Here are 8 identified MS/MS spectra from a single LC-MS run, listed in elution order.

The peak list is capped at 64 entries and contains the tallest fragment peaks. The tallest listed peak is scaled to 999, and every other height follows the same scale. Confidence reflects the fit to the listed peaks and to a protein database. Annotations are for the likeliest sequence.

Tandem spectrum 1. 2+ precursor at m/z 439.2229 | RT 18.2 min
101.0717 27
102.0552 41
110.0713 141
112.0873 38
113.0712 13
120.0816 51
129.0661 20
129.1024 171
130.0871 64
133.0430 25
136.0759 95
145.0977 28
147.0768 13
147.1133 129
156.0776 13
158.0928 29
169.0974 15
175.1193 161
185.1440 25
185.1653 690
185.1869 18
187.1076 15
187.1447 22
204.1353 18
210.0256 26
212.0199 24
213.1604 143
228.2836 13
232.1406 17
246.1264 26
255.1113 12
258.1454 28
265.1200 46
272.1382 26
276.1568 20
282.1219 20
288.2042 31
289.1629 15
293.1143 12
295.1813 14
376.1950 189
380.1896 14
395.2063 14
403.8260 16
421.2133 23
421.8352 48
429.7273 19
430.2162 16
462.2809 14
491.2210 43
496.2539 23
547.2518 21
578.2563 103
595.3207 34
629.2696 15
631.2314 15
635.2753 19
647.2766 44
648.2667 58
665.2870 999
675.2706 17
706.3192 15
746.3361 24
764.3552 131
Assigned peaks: y1 +R = 175.1193; y2 +N = 289.1629; y3 +S = 376.1950; y4 +D = 491.2210; y5 +S = 578.2563; y6 +S = 665.2870; y7 +V = 764.3552; b2 +LV = 213.1604; y1-NH3 = 158.0928; y2-NH3 = 272.1382; y6-H2O = 647.2766; y6-NH3 = 648.2667; a2 = 185.1653; precursor-H2O++ = 430.2162; int VS-H2O = 169.0974; int VS = 187.1076; imm(R-NH3) = 112.0873
Possible sequences:
1. LVSSDSNR, probability 99%
Share of listed intensity explained: 64%; Observed mass: 876.431 Da

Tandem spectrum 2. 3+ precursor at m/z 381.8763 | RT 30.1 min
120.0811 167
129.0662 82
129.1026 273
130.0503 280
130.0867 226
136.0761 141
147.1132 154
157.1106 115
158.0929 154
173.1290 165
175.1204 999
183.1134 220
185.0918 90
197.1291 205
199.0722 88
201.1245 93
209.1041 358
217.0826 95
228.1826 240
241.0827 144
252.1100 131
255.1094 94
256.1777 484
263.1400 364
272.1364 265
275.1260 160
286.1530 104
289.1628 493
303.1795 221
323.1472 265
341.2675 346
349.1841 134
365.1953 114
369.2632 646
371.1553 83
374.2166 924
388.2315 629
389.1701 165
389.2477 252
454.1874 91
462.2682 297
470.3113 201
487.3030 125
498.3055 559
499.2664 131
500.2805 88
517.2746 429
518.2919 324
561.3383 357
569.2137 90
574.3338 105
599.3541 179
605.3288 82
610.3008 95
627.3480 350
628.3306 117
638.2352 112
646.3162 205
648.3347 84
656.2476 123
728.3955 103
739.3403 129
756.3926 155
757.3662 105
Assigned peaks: y1 +R = 175.1204; y2 +N = 289.1628; y3 +V = 388.2315; y4 +E = 517.2746; y5 +E = 646.3162; b2 +RV = 256.1777; b3 +I = 369.2632; b4 +E = 498.3055; b5 +E = 627.3480; b6 +E = 756.3926; y1-H2O = 157.1106; y1-NH3 = 158.0929; y2-NH3 = 272.1364; y4-H2O = 499.2664; b2-NH3++ = 120.0811; a2 = 228.1826; a3 = 341.2675; a4 = 470.3113; a5 = 599.3541; a6 = 728.3955
Possible sequences:
1. RVIEEEVNR, probability 99%
Share of listed intensity explained: 46%; Observed mass: 1142.607 Da
Likely interfering peptide: AHNMDSLAQR (3+), giving b2 = 209.1041; y2 = 303.1795; b3 = 323.1472; y3 = 374.2166; b4 = 454.1874; y4 = 487.3030; b5 = 569.2137; y5 = 574.3338; b6 = 656.2476

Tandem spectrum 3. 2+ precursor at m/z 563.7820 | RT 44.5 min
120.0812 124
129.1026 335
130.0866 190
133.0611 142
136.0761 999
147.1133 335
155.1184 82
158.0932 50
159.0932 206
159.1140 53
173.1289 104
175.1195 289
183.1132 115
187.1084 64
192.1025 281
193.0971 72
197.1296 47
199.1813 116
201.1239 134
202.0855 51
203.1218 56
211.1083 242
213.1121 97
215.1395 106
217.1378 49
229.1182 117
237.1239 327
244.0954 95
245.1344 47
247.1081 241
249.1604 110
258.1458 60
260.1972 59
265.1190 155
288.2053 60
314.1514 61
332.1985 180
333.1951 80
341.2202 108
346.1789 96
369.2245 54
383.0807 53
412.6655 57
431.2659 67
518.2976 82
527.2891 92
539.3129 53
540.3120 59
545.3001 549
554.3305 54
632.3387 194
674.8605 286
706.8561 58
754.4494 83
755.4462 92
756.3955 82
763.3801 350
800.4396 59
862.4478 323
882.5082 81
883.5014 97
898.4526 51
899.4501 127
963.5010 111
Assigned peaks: y1 +K = 147.1133; y3 +GQ = 332.1985; y4 +V = 431.2659; y5 +S = 518.2976; y6 +N = 632.3387; y7 +M = 763.3801; y8 +V = 862.4478; y9 +T = 963.5010; b2 +YT = 265.1190; y1-H2O = 129.1026; y1-NH3 = 130.0866; y2-NH3 = 258.1458; b2-H2O = 247.1081; b3-H2O = 346.1789; a2 = 237.1239; int SV-CO = 159.1140; int TV-CO = 173.1289; int TV-H2O = 183.1132; int SV = 187.1084; int TV = 201.1239; imm(Y) = 136.0761
Possible sequences:
1. YTVMNSVGQK, probability 99%
Share of listed intensity explained: 49%; Observed mass: 1125.549 Da

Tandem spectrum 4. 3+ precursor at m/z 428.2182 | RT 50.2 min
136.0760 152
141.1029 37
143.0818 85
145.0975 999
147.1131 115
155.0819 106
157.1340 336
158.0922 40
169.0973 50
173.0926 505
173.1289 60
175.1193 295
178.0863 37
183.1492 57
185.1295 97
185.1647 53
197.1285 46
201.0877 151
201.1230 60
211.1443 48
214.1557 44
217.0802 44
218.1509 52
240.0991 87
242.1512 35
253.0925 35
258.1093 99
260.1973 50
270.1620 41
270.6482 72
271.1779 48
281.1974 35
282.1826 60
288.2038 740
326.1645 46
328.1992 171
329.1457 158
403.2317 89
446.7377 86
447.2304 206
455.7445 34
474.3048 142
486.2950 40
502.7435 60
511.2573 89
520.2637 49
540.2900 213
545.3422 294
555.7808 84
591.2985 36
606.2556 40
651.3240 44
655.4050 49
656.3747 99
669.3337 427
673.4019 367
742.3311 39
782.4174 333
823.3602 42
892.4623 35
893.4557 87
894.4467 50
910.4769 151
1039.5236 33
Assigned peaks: y1 +R = 175.1193; y2 +L = 288.2038; y3 +D = 403.2317; y4 +H = 540.2900; y4++ = 270.6482; y5 +E = 669.3337; y6 +I = 782.4174; y7 +Q = 910.4769; y7++ = 455.7445; y8 +E = 1039.5236; y8++ = 520.2637; y9++ +A = 555.7808; y10++ +A = 591.2985; b2 +TA = 173.0926; y1-NH3 = 158.0922; y2-NH3 = 271.1779; y5-H2O = 651.3240; y5-H2O++ = 326.1645; y7-H2O = 892.4623; y7-NH3 = 893.4557; y7-H2O++ = 446.7377; y7-NH3++ = 447.2304; y8-H2O++ = 511.2573; b2-H2O = 155.0819; a2 = 145.0975; int AA = 143.0818; int AE = 201.0877; int QI-CO = 214.1557; int EQ-H2O = 240.0991; int QI = 242.1512; int HD = 253.0925; int EQ = 258.1093; int AEQ = 329.1457
Possible sequences:
1. TAAEQIEHDLR, probability 99%
Share of listed intensity explained: 66%; Observed mass: 1281.633 Da

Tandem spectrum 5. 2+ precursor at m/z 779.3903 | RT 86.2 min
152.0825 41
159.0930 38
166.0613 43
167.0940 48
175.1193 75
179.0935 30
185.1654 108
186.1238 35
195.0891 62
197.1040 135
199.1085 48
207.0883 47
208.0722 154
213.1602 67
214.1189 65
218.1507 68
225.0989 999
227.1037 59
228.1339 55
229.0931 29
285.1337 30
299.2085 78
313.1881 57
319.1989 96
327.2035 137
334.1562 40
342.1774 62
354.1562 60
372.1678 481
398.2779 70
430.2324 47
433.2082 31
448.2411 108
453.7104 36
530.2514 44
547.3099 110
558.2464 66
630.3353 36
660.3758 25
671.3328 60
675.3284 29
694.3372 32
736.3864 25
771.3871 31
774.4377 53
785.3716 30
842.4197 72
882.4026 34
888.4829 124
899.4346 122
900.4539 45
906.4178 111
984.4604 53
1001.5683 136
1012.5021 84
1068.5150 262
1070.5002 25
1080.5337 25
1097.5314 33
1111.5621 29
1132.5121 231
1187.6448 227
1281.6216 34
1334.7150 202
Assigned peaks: y1 +R = 175.1193; y5 = 694.3372; y7 +PD = 906.4178; y7++ = 453.7104; y9 +PE = 1132.5121; b2 +VL = 213.1602; b4 +GG = 327.2035; y5-CH4SO = 630.3353; y7-CH4SO = 842.4197; y9-CH4SO = 1068.5150; y9-NH3++ = 558.2464; y12-CH4SO = 1281.6216; a2 = 185.1654; a4 = 299.2085; imm(W) = 159.0930
Possible sequences:
1. VLGGVPEPDVM[Oxidation]WSR, probability 90%
Share of listed intensity explained: 23%; Observed mass: 1556.766 Da

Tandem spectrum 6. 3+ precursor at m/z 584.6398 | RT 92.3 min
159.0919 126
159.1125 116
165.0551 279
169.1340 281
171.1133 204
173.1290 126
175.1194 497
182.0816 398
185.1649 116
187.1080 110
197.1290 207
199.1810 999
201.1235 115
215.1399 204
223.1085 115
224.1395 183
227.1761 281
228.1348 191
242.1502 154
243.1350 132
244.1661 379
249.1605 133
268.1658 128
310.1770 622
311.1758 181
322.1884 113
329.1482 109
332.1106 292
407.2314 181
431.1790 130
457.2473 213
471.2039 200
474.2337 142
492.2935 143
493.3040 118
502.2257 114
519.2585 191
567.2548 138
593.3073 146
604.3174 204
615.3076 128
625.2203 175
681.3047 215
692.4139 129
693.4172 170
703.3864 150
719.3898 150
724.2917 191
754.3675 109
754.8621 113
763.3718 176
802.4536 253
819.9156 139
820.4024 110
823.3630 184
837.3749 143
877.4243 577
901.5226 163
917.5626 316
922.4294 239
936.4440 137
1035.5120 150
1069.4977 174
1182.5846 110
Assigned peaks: y2 +YK = 310.1770; y3 +F = 457.2473; y4 +F = 604.3174; y5 +V = 703.3864; y6 +V = 802.4536; y7 +V = 901.5226; y12++ = 763.3718; y13++ +L = 819.9156; b2 +IL = 227.1761; y12-H2O++ = 754.3675; y12-NH3++ = 754.8621; a2 = 199.1810
Possible sequences:
1. ILEENDHVVVFFYK, probability 99%
Share of listed intensity explained: 26%; Observed mass: 1750.898 Da

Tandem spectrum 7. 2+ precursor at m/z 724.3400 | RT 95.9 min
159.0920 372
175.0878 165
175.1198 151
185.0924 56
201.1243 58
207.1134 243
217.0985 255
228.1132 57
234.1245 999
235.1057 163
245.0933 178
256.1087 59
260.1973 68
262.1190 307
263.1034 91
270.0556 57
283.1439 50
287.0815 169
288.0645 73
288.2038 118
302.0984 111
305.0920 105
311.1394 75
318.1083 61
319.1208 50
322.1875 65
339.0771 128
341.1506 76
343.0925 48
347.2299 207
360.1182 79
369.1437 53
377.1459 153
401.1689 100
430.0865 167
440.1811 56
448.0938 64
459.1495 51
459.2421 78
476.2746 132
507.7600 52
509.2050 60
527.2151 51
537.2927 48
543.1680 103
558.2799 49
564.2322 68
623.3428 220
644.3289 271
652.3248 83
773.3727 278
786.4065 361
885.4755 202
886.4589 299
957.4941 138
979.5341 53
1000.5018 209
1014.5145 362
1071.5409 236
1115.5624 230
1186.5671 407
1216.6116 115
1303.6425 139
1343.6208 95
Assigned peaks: y2 +IK = 260.1973; y3 +S = 347.2299; y4 +E = 476.2746; y5 +F = 623.3428; y6 +Y = 786.4065; y7 +V = 885.4755; y8 +D = 1000.5018; y9 +A = 1071.5409; y10 +D = 1186.5671; b2 +NF = 262.1190; b3 +D = 377.1459; y4-NH3 = 459.2421; b2-NH3 = 245.0933; b3-NH3 = 360.1182; a2 = 234.1245; int DAD = 302.0984; int DADV = 401.1689; int YFE = 440.1811; int YFES = 527.2151
Possible sequences:
1. NFDADVYFESIK, probability 99%
Share of listed intensity explained: 43%; Observed mass: 1446.665 Da

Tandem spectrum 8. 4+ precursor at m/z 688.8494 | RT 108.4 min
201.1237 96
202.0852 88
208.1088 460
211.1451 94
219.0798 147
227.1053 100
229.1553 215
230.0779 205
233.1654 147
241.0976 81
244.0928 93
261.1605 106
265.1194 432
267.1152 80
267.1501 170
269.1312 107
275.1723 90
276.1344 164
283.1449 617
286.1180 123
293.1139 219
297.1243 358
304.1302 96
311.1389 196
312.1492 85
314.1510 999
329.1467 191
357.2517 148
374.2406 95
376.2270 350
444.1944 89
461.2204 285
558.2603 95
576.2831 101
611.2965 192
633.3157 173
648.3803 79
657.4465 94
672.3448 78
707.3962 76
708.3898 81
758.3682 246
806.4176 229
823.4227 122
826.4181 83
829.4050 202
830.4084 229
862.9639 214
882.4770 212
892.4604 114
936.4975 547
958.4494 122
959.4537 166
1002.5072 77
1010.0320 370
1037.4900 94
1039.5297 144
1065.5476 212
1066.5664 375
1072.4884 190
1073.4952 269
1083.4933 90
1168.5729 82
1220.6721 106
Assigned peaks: y6 = 657.4465; y13++ = 806.4176; y14++ +I = 862.9639; y15++ +F = 936.4975; y16++ +F = 1010.0320; y17++ +L = 1066.5664; b2 +YE = 293.1139; a2 = 265.1194; int NDV = 329.1467
Possible sequences:
1. YENDVLFFIYNREYNDALKLGR, probability 90%
Share of listed intensity explained: 22%; Observed mass: 2751.368 Da
Likely interfering peptide: DMPIATM[Oxidation]APGALSFYQPLK (3+), giving y3 = 357.2517; y5 = 648.3803; y7 = 882.4770; b11 = 1072.4884; y11 = 1220.6721

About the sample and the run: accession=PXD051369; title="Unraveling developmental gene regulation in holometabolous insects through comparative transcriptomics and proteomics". Species sampled: Bombyx mori. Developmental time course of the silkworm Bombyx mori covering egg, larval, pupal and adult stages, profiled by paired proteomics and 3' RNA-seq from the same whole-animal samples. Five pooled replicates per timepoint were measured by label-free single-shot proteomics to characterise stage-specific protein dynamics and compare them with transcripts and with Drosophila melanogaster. The sample: material: whole animal; time: pupa, day 3 post-pupation; stage: pupa. Proteins were cut into peptides with trypsin. Fragmentation was carried out by HCD, with Orbitrap Exploris 480 as the instrument.